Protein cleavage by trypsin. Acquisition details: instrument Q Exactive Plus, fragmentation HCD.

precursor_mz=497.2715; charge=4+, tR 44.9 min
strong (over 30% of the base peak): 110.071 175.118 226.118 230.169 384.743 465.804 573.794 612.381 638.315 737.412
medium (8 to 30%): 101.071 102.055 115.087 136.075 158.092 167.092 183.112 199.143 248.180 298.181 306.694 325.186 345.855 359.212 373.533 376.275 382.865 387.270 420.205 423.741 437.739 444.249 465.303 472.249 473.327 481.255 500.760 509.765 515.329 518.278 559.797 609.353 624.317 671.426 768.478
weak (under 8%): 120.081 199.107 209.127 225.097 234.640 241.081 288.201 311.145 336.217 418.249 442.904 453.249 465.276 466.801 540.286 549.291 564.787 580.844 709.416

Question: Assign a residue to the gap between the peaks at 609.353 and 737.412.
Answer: A gap of 128.059 fits glutamine (Q), residue mass 128.059.

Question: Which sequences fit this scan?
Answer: [+229.1629]-EHLQHSGQEVPQVLR
P(correct): 0.99
Close rivals: -

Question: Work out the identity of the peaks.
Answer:
101.071	imm Q
102.055	imm E
110.071	imm H
158.092	y1-NH3
175.118	y1
225.097	int HS
226.118	int PQ
230.169	tag ion
288.201	y2
298.181	y5-NH3^2+
306.694	y5^2+
325.186	int VPQ
359.212	b1
382.865	b8^3+
387.270	y3
437.739	b5^2+
472.249	b6-H2O^2+
481.255	b6^2+
500.760	b7-H2O^2+
509.765	b7^2+
515.329	y4
564.787	b8-H2O^2+
573.794	b8^2+
609.353	b3
612.381	y5
638.315	b9^2+
709.416	a4
737.412	b4

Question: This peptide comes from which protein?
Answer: Rho GTPase-activating protein 30 (Arhgap30, Q640N3), residues 24 to 38.

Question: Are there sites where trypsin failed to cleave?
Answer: Zero missed sites.

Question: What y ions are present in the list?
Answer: y1, y2, y3, y4 and y5.

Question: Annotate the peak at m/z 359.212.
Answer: The signal at m/z 359.212 is annotated b1: the first residue (E), charge 1+.